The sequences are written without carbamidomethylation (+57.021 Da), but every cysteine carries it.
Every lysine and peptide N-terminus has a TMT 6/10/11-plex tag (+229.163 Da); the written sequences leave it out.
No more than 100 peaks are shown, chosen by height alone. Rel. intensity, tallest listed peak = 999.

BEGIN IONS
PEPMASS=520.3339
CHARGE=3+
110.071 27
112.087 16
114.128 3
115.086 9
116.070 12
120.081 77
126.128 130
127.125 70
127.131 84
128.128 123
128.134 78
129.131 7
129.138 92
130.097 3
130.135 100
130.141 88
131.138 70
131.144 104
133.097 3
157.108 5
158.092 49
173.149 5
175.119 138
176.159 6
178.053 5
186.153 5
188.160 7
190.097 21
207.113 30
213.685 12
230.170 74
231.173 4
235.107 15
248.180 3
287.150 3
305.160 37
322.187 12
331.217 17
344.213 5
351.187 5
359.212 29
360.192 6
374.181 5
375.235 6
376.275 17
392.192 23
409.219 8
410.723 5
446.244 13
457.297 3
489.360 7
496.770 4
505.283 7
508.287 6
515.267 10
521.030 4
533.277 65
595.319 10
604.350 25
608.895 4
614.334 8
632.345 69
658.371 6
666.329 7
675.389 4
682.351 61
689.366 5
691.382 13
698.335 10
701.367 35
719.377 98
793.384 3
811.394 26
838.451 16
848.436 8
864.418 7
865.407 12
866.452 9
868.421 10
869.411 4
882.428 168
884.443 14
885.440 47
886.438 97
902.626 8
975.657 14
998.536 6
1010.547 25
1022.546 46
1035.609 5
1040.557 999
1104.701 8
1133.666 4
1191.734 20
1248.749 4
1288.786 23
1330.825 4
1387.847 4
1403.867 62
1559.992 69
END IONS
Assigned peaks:
y1 +K: 376.275
b1 +N: 344.213
b2 +L: 457.297
b4 +SN: 658.371
intact tag: 230.170
tag reporter: 126.128
tag reporter: 127.125
tag reporter: 127.131
tag reporter: 128.128
tag reporter: 128.134
tag reporter: 129.131
tag reporter: 129.138
tag reporter: 130.135
tag reporter: 130.141
tag reporter: 131.138
tag reporter: 131.144
intact tag+i: 231.173
Candidate peptides:
* NLSNPAKK, probability 60%
Measured neutral mass: 1557.980 Da

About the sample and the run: Species sampled: Homo sapiens. Conditions of this sample: material: esophageal biopsy; multiplexed: Barrett's esophagus, paired adjacent normal and non-Barrett's control biopsies. Protease for the digest: trypsin. Spectra were acquired on Q Exactive HF-X. Fragment m/z values are singly charged equivalents where a charge could be assigned, and as recorded otherwise.